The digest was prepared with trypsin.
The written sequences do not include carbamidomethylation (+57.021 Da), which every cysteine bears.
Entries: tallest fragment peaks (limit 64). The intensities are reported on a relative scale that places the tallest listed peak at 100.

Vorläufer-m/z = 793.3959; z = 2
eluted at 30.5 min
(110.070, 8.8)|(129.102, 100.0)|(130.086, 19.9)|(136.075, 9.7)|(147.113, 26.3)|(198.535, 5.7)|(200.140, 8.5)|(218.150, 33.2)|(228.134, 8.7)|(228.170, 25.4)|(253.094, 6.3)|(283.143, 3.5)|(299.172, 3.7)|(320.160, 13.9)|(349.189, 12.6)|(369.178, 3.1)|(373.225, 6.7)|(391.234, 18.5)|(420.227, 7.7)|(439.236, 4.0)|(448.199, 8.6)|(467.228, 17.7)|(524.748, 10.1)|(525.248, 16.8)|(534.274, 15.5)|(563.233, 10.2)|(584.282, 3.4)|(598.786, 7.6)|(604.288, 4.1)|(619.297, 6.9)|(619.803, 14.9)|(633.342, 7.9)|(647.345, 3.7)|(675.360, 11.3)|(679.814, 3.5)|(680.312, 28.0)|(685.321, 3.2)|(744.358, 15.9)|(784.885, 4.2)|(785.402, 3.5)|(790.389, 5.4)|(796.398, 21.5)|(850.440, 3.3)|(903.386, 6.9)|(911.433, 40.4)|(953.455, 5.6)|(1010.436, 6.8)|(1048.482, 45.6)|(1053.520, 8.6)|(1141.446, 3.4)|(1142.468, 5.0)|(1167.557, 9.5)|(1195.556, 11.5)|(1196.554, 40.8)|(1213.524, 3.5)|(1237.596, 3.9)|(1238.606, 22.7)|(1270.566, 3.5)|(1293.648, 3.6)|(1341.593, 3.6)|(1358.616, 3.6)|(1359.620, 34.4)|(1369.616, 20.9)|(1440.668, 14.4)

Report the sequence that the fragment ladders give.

Neutral mass 1584.777 Da (precursor m/z 793.3959, 2+).

Starting from water plus a proton (19.018), the y series reads from the C-terminus:
y1 147.113: +128.095 = K
y2 218.150: +71.037 = A
y3 349.189: +131.039 = M
y4 420.227: +71.038 = A
y5 534.274: +114.047 = N
y6 633.342: +99.068 = V
y7 796.398: +163.056 = Y
y8 911.433: +115.035 = D
y9 1048.482: +137.049 = H
y10 1195.556: +147.074 = F
y11 1358.616: +163.060 = Y
Remaining mass between the last y ion and MH+: 227.17 = possibly K + V (order not shown)

The b ladder begins at 1.007 (a proton) and is read from the N-terminus:
b2 228.170: +227.163 = possibly K + V (order not shown)
b3 391.234: +163.064 = Y
b5 675.360: +284.126 = possibly F + H (order not shown)
b6 790.389: +115.029 = D
b7 953.455: +163.066 = Y
b ion 1237.596: +284.141 = possibly F + H, or Q + R (order not shown)
From the final b ion to the full peptide (MH+, water subtracted): 330.18 = a stretch that the mass alone does not identify

These singly charged ions give only part of the sequence: <gap 227.163>YFHDYVNAMAK.

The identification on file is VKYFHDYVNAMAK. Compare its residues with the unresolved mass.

227.163: VK, 227.163 by calculation
Peptide mass: 1584.776 Da (calculated).

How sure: confident
Peak labels: {"129.102": "y1-H2O", "1048.482": "y9", "911.433": "y8", "218.150": "y2", "147.113": "y1", "228.170": "b2", "796.398": "y7", "130.086": "y1-NH3", "391.234": "b3", "534.274": "y5", "349.189": "y3", "1195.556": "y10", "675.360": "b5", "524.748": "y9²⁺", "136.075": "imm(Y)", "110.070": "imm(H)", "448.199": "internal YFH", "200.140": "y2-H2O", "633.342": "y6", "420.227": "y4", "619.297": "b10²⁺", "373.225": "b3-H2O", "253.094": "internal HD", "953.455": "b7", "790.389": "b6", "784.885": "parent-NH3²⁺", "439.236": "internal KYF", "1237.596": "b10", "1358.616": "y11", "1341.593": "y11-NH3", "679.814": "y11²⁺"}